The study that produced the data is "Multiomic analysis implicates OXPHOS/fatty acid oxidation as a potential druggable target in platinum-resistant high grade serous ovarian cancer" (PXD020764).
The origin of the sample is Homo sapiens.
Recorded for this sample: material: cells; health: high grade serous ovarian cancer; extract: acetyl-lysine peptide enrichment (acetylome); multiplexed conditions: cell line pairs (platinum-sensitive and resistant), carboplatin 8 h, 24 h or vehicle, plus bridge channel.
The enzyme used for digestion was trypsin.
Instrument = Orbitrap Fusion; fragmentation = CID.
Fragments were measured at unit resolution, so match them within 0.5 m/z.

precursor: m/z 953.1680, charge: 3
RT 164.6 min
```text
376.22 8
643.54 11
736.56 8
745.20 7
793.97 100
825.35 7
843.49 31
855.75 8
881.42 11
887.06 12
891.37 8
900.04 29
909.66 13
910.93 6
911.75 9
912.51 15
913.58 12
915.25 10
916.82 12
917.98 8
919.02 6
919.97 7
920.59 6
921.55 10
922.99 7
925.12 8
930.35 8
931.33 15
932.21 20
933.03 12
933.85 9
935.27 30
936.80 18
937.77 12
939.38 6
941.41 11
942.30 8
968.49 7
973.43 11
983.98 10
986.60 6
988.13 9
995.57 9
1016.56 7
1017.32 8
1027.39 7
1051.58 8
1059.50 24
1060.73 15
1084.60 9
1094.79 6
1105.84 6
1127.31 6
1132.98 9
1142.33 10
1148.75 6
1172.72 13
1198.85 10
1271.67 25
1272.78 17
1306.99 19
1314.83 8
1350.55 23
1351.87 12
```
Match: [+229.1629]-GQFQGRPVSVWDVLFSSYLSEAR [very high]
Modifications: a TMT 6/10/11-plex tag on the N-terminus | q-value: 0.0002 | Source protein: Epiplakin (EPPK1, P58107) | Taxon: Homo sapiens | Residues the ladder does not order: G1-F3, G5-V10, S17-Y18, S20-E21, A22-R23
Marked peaks:
b10^2	643.54
b11^2	736.56
b12^2	793.97
y7	825.35
b13^2	843.49
b14^2	900.04
y8	912.51
y16-H2O^2	920.59
b15^2	973.43
b16^2	1017.32
b17-H2O^2	1051.58
y9	1059.50
y19^2	1084.60
b18^2	1142.33
y20^2	1148.75
y10	1172.72
b19^2	1198.85
y11	1271.67
y11 13C	1272.78
b21^2	1306.99